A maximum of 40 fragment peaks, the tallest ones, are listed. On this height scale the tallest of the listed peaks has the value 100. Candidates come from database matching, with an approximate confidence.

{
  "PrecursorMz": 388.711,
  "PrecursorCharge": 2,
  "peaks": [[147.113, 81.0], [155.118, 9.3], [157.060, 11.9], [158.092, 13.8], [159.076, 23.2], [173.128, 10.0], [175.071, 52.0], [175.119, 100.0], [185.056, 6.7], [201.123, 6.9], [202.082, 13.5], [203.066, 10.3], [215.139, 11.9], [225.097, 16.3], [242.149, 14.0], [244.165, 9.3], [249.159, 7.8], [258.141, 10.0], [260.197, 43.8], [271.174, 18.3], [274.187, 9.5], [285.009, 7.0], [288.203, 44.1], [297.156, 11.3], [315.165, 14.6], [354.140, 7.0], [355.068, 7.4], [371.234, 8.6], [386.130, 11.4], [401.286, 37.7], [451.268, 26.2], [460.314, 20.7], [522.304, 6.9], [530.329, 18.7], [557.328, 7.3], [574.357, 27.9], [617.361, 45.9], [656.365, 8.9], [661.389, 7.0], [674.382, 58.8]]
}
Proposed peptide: DSNSIIK [99%]
Chemical formula: C32H57N9O13; Share of listed intensity explained: 34%; Cleavages seen: 5 of 6; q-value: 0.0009
Interpreted peaks:
147.113 → y1
175.071 → a2
185.056 → b2-H2O
203.066 → b2
260.197 → y2
297.156 → int(NSI-H2O)
315.165 → int(NSI)
386.130 → b4-H2O
460.314 → y4
557.328 → y5-NH3
574.357 → y5
661.389 → y6

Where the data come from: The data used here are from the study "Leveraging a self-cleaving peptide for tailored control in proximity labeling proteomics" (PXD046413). Species: Homo sapiens. Experimental condition: material: cells; extract: streptavidin pull-down of biotinylated proteins. Enzyme used for proteolysis: trypsin. The measurements were made on Q Exactive HF. Multiply charged fragments may be listed at their singly charged m/z, since the data were charge-deconvoluted.